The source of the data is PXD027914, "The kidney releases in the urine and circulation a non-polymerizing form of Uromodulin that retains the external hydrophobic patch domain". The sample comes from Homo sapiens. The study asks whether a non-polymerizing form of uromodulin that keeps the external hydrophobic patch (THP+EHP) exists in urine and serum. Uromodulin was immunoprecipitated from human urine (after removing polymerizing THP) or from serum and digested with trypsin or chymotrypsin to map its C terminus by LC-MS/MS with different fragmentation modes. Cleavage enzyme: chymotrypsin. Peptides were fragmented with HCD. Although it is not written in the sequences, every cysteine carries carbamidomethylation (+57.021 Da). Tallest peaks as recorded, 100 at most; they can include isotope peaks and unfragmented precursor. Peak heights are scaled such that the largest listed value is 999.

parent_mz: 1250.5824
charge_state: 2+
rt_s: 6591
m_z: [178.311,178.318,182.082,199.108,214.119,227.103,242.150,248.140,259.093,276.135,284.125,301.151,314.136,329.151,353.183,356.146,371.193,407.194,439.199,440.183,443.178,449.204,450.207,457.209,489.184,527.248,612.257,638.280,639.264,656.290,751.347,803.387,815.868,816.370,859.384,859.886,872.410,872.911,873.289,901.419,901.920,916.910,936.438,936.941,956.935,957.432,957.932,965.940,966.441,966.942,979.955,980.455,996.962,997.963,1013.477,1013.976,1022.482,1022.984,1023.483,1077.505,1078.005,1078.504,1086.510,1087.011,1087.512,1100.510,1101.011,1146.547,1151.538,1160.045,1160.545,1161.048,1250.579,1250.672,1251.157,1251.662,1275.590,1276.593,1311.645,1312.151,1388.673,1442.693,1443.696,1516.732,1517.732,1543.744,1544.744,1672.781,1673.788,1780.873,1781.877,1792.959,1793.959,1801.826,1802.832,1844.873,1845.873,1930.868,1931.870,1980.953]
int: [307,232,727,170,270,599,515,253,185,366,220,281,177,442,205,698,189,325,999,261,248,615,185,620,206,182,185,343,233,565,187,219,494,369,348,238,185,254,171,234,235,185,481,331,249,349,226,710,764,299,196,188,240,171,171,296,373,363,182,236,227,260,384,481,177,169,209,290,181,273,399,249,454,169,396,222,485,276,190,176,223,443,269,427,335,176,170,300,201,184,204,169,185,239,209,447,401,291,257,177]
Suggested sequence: VNSPEEPSLSRM(ox)VTEEEIQFY
Probability: 99%
Calculated mass: 2499.1475 Da
Intensity explained: 70%
Backbone bonds with an ion: 12 of 20
Protein match: Bifunctional epoxide hydrolase 2 (EPHX2, P34913)
Peak annotations:
182.082: y1+
199.108: internal PE-CO
214.119: b2+
227.103: internal PE
242.150: internal IQ
248.140: internal QF-CO
259.093: internal EE
276.135: internal QF
284.125: b3-NH3+
301.151: b3+
314.136: internal SPE
329.151: y2+
353.183: internal EIQ-H2O
356.146: internal PEE
371.193: internal EIQ
439.199: y3-H2O+
440.183: y3-NH3+
443.178: internal SPEE
457.209: y3+
489.184: internal TEEE
527.248: b5+
638.280: b6-H2O+
639.264: b6-NH3+
656.290: b6+
901.419: b16++
901.920: b16++ isotope
936.438: b9-NH3+
956.935: b17-H2O++
957.432: b17-H2O++ isotope
957.932: b17-H2O++ 2nd isotope
965.940: b17++
966.441: b17++ isotope
966.942: b17++ 2nd isotope
1013.477: b18-H2O++
1013.976: b18-NH3++
1022.482: b18++
1022.984: b18++ isotope
1023.483: b18++ 2nd isotope
1077.505: b19-H2O++
1078.005: b19-H2O++ isotope
1078.504: b19-H2O++ 2nd isotope
1086.510: b19++
1087.011: b19++ isotope
1087.512: b19++ 2nd isotope
1100.510: y18++
1101.011: y18++ isotope
1151.538: b20-NH3++
1160.045: b20++
1160.545: b20++ isotope
1161.048: b20++ 2nd isotope
1250.579: prec++
1442.693: b13+
1443.696: b13+ isotope
1543.744: b14+
1544.744: b14+ isotope
1672.781: b15+
1673.788: b15+ isotope
1780.873: y15-CH4SO+
1781.877: y15-CH4SO+ isotope
1801.826: b16+
1802.832: b16+ isotope
1844.873: y15+
1845.873: y15+ isotope
1930.868: b17+
1931.870: b17+ isotope